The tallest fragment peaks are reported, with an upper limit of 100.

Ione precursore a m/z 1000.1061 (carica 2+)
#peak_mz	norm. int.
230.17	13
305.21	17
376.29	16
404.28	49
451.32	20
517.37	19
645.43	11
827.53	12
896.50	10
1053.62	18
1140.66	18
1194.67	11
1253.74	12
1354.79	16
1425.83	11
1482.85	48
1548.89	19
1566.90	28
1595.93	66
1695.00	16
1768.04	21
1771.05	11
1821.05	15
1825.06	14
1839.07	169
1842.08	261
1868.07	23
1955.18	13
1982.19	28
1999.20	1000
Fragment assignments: 451.32 [y1 +K(+304.21)]; 1053.62 [y6]; 1140.66 [y7 +S]; 1253.74 [y8 +L]; 1354.79 [y9 +T]; 1425.83 [y10 +A]; 1482.85 [y11 +G]; 1595.93 [y12 +L]; 404.28 [b1 +(+304.21)-V]; 517.37 [b2 +L]; 645.43 [b4 +GA]; 1194.67 [b9]; 1548.89 [b12 +LIQ]; 376.29 [a1]; 1999.20 [precursor]; 305.21 [intact tag]
Leading candidate: (+304.21)-VLGATLSPELIQK(+304.21), carrying a sodium ion in place of a proton (+21.982 Da) at an undetermined site 90%
From protein: Aminopeptidase (Npepps, F1M9V7)
Position in protein: 783-795

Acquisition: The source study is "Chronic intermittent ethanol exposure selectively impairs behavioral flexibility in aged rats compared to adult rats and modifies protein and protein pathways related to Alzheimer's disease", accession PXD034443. The sample was sourced from Rattus norvegicus. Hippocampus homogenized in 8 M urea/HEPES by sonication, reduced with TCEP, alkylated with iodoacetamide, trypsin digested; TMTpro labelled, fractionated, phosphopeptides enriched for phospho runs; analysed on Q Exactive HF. The sample: material: hippocampus; time: aged (70 weeks old at start); tmt mix: ethanol gavage and water gavage rats; fraction: 15. The sample was digested using trypsin. For these measurements the instrument was Q Exactive HF.